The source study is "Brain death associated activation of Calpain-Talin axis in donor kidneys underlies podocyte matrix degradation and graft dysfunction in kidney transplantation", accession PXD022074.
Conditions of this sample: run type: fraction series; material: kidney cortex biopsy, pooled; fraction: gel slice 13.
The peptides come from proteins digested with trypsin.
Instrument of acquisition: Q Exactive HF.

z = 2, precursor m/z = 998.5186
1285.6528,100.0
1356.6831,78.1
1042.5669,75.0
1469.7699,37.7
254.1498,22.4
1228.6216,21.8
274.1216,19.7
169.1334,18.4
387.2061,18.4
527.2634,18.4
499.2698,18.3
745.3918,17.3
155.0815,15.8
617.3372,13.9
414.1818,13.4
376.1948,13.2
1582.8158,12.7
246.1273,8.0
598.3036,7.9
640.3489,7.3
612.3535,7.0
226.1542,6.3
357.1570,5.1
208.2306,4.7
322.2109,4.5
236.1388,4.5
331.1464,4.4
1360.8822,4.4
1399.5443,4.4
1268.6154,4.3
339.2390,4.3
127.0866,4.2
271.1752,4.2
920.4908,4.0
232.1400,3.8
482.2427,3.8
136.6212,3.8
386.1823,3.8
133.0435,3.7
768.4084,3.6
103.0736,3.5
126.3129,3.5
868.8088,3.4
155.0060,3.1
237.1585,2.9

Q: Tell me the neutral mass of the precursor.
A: 1995.023 Da, calculated as (m/z − 1.00728) × 2.

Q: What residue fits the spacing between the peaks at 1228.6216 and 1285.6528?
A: With a residue mass of 57.0215, glycine (G) matches the gap of 57.0312.

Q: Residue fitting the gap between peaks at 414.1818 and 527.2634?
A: gap=113.0816; residue=leucine or isoleucine (L/I); residue mass=113.0841

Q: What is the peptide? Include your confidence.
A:
1. GPVC(cam)LLAGGEPTVQLQGSGR (0.99)

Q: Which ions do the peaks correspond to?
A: 232.14 = y2; 376.19 = y4; 617.34 = y6; 745.39 = y7; 1042.57 = y10; 1228.62 = y12; 1285.65 = y13; 1356.68 = y14; 1469.77 = y15; 155.08 = b2; 254.15 = b3; 414.18 = b4; 527.26 = b5; 640.35 = b6; 768.41 = b8; 1268.62 = y13-NH3; 236.14 = b3-H2O; 127.09 = a2; 226.15 = a3; 499.27 = a5; 612.35 = a6; 246.13 = int C(cam)L-CO; 274.12 = int C(cam)L; 357.16 = int PVC(cam); 387.21 = int C(cam)LL; 133.04 = immonium C(cam)